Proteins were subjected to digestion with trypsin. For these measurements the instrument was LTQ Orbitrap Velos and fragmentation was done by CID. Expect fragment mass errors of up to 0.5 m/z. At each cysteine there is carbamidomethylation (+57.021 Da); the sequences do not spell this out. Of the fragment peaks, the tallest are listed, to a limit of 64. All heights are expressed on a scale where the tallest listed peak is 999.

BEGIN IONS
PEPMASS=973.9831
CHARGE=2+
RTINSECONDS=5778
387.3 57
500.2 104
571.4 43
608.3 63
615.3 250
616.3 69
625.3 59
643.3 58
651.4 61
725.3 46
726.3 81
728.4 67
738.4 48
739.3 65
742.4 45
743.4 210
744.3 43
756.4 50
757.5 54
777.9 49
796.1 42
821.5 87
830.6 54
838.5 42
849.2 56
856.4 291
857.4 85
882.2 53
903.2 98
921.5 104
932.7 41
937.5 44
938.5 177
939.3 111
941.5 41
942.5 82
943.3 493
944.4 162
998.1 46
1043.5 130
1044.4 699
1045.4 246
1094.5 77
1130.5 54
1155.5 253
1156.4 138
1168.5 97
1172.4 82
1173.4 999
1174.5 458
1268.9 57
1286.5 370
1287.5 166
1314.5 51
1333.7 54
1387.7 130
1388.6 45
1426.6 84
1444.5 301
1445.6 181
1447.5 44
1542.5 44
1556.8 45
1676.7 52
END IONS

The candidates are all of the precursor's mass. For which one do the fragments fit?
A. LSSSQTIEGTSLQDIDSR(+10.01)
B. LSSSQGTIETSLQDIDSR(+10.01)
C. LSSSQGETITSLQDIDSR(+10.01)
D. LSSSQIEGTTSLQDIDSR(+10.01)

LSSSQGTIETSLQDIDSR(+10.01), labeled B. How many b and y ions match? 12 for A, 14 for B, 12 for C and 12 for D.

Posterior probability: 99%
Explained peaks: 1173.4 (y10), 1044.4 (y9), 943.3 (y8), 1174.5 (y10 M+1), 1286.5 (y11), 1444.5 (y13), 856.4 (y7), 1155.5 (y10-H2O), 615.3 (y5), 1045.4 (y9 M+1), 743.4 (y6), 1445.6 (y13 M+1), 1287.5 (y11 M+1), 944.4 (y8 M+1), 1156.4 (y10-H2O M+1), 1387.7 (y12), 500.2 (y4), 903.2 (b9), 821.5 (y15-H2O++), 857.4 (y7 M+1), 1426.6 (y13-H2O), 726.3 (y6-NH3), 616.3 (y5 M+1), 643.3 (b7-H2O), 387.3 (y3), 757.5 (b8-NH3), 830.6 (y15++), 1314.5 (b13-H2O), 756.4 (b8-H2O), 725.3 (y6-H2O), 1388.6 (y12 M+1), 1542.5 (b15-H2O), 1447.5 (b14), 744.3 (y6 M+1)